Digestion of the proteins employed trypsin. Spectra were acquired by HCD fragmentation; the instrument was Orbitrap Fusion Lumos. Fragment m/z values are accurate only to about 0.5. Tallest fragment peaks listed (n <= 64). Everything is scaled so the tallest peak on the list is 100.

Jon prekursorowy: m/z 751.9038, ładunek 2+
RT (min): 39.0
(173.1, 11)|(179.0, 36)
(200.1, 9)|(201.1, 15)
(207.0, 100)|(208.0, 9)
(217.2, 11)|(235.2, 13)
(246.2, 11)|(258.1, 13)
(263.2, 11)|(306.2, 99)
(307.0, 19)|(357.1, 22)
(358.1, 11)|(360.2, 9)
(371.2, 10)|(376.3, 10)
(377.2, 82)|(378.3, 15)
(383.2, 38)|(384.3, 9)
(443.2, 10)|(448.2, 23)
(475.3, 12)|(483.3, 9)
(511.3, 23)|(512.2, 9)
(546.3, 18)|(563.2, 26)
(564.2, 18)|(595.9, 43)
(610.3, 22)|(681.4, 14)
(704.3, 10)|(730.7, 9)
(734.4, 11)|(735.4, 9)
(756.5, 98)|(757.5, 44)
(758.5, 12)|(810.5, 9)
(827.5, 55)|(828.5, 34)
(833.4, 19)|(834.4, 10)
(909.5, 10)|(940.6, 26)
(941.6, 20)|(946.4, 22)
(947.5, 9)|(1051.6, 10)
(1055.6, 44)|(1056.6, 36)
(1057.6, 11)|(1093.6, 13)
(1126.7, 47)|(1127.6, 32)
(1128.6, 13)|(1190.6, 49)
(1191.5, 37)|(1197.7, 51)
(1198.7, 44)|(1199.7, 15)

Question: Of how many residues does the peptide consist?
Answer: 13 residues.

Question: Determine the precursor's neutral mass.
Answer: In daltons, 1501.793, from (m/z − 1.00728) × 2.

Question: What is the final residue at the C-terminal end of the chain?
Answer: K, that is, lysine.

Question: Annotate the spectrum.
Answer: 246.2 -> y2 +VK, 383.2 -> y3 +H, 546.3 -> y4 +Y, 756.5 -> y6 +PL, 827.5 -> y7 +A, 940.6 -> y8 +L, 1055.6 -> y9 +D, 1126.7 -> y10 +A, 1197.7 -> y11 +A, 207.0 -> b1 +(carb)-Y, 306.2 -> b2 +V, 377.2 -> b3 +A, 448.2 -> b4 +A, 563.2 -> b5 +D, 179.0 -> a1, 378.3 -> b3+i, 384.3 -> y3+i, 757.5 -> y6+i, 828.5 -> y7+i, 941.6 -> y8+i, 1056.6 -> y9+i, 1127.6 -> y10+i, 1198.7 -> y11+i

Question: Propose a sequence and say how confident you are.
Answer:
1) (carb)-YVAADLAPLYHVK, highly likely

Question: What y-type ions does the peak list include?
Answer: y2, y3, y4, y6, y7, y8, y9, y10 and y11.

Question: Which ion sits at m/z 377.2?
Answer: The ion observed at m/z 377.2 is b3. It represents the first 3 residues (YVA), charge 1+.

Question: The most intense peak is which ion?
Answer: m/z 207.0 = b1; the first residue (Y), charge 1+.

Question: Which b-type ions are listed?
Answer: b1, b2, b3, b4 and b5.